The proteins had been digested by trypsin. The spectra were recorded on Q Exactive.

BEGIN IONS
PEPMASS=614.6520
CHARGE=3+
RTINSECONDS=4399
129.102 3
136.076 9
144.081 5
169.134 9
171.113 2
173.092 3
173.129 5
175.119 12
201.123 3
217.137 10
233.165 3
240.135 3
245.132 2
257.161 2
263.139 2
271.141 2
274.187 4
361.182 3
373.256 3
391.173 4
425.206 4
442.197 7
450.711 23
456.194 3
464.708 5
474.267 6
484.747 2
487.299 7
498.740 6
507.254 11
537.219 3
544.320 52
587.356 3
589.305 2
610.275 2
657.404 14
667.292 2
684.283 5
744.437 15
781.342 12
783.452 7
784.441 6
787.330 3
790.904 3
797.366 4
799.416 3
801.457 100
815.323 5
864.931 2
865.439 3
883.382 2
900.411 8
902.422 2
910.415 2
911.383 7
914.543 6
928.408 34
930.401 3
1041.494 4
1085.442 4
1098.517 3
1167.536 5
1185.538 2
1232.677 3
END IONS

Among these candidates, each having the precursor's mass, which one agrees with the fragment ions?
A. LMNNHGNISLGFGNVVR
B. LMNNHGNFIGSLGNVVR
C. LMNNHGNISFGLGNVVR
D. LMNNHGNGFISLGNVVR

Result: B, LMNNHGNFIGSLGNVVR.

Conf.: firm, 99%
Identified fragments: int(IG) at 171.113; int(SL-CO) at 173.129; y1 at 175.119; int(SL) at 201.123; a2 at 217.137; b2 at 245.132; y2-NH3 at 257.161; int(GNV) at 271.141; y2 at 274.187; y3 at 373.256; b7++ at 391.173; b4-NH3 at 456.194; b8++ at 464.708; y4 at 487.299; y5 at 544.320; b5 at 610.275; y6 at 657.404; b6 at 667.292; y7 at 744.437; b7 at 781.342; y8-H2O at 783.452; y15-NH3++ at 790.904; y15++ at 799.416; y8 at 801.457; y16++ at 864.931; y16++ M+1 at 865.439; a8 at 900.411; b8-NH3 at 911.383; y9 at 914.543; b8 at 928.408; b9 at 1041.494; b10 at 1098.517; b11-H2O at 1167.536; b11 at 1185.538; y12 at 1232.677